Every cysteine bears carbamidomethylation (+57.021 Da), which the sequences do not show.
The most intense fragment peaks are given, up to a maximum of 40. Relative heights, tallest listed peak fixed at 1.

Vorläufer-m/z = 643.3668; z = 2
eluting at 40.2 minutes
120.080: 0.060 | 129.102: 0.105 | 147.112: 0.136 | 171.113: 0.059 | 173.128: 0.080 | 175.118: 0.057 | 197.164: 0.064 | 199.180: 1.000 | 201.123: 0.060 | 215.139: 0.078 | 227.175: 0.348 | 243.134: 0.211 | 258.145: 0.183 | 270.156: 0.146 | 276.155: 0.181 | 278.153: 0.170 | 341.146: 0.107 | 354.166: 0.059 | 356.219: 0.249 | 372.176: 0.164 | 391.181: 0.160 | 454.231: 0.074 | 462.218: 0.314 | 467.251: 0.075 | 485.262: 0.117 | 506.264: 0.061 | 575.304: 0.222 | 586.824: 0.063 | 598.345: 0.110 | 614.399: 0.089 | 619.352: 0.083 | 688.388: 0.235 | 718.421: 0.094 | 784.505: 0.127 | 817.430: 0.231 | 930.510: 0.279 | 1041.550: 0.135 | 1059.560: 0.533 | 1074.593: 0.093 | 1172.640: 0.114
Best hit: IIELELLADEK 99%
Elemental formula: C58H100N12O20
Calculated monoisotopic mass: 1284.7177 Da
Explained intensity: 78%
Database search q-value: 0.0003
Measured neutral mass: 1284.719 Da
Order not fixed by the main ion series: none
Identified fragments: a2 at 199.180, y9 at 1059.560, b2 at 227.175, y4 at 462.218, y8 at 930.510, b3 at 356.219, y6 at 688.388, y7 at 817.430, y5 at 575.304, IE internal at 243.134, y2-H2O at 258.145, y2 at 276.155, ELE internal at 372.176, y3 at 391.181, y1 at 147.112, y9-H2O at 1041.550, IELE internal at 485.262, y10 at 1172.640, b5 at 598.345, y1-H2O at 129.102, IE-CO internal at 215.139, y10²⁺ at 586.824, ELE-H2O internal at 354.166

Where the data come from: Proteolysis was carried out with trypsin. The instrument was Q Exactive HF, and the fragmentation method was HCD.